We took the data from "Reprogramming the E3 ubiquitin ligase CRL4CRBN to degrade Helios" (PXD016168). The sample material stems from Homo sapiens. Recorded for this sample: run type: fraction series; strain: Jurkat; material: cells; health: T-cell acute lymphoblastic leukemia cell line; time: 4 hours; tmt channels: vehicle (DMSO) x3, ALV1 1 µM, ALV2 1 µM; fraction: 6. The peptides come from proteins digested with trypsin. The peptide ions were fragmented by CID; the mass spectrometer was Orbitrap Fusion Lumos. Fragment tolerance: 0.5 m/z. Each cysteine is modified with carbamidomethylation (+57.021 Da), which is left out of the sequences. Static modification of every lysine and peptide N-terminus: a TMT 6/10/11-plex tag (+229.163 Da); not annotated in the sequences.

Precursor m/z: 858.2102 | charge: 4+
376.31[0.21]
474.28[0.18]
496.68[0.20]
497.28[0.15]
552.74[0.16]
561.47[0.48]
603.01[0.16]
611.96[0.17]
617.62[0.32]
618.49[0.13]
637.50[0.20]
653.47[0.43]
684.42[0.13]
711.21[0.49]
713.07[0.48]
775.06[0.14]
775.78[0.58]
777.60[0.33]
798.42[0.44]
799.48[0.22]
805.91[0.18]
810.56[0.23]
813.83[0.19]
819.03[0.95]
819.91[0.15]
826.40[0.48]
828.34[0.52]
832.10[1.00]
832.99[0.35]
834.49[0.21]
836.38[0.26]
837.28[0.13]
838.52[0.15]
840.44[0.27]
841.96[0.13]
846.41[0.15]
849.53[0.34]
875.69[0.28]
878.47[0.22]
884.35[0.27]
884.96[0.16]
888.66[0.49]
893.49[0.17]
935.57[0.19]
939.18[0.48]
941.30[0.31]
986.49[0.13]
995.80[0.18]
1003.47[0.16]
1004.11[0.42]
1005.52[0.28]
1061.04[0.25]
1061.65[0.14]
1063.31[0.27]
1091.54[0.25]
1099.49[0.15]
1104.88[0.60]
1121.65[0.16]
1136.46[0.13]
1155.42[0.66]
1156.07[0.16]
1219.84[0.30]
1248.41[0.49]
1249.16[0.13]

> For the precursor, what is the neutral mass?
Applying (m/z − 1.00728) × 4 yields 3428.812 Da.

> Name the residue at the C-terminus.
Lysine (K).

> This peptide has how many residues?
Number of residues: 24.

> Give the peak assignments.
376.31 [y1 +K]; 893.49 [y3 +CK]; 653.47 [y7²⁺]; 711.21 [y8²⁺ +D]; 832.10 [y10²⁺ +LE]; 888.66 [y11²⁺ +L]; 939.18 [y12²⁺ +T]; 1003.47 [y13²⁺ +E]; 1061.04 [y14²⁺ +D]; 1104.88 [y15²⁺ +S]; 1248.41 [y18²⁺ +GET]; 986.49 [y22³⁺]; 474.28 [b2 +PF]; 684.42 [b4 +PI]; 798.42 [b5 +N]; 935.57 [b6 +H]; 611.96 [b9²⁺ +GET]; 713.07 [b11²⁺ +SD]; 777.60 [b12²⁺ +E]; 828.34 [b13²⁺ +T]; 884.35 [b14²⁺ +L]; 941.30 [b15²⁺ +L]; 1005.52 [b16²⁺ +E]; 1063.31 [b17²⁺ +D]; 819.03 [b13-H2O²⁺]; 496.68 [b7²⁺ or y4²⁺]; 561.47 [b8²⁺ or y5²⁺]; 875.69 [b14-H2O²⁺ or y3-H2O]; 1121.65 [y5 or b8]; 1155.42 [y16²⁺ or b19²⁺]; 1219.84 [y17²⁺ or b20²⁺]; 799.48 [b5 13C]

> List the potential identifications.
#1 PFPINHGETSDETLLEDAIEVCKK [confident, 99%]

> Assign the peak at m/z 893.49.
The peak at m/z 893.49 is the ion y3, which here means the last 3 residues (CKK), charge 1+.

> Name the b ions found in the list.
b2, b4, b5, b6, b9, b11, b12, b13, b14, b15, b16 and b17.

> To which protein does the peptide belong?
Ubiquitin carboxyl-terminal hydrolase isozyme L3 (UCHL3, P15374), residues 188 to 211.

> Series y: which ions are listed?
y1, y3, y7, y8, y10, y11, y12, y13, y14, y15, y18 and y22.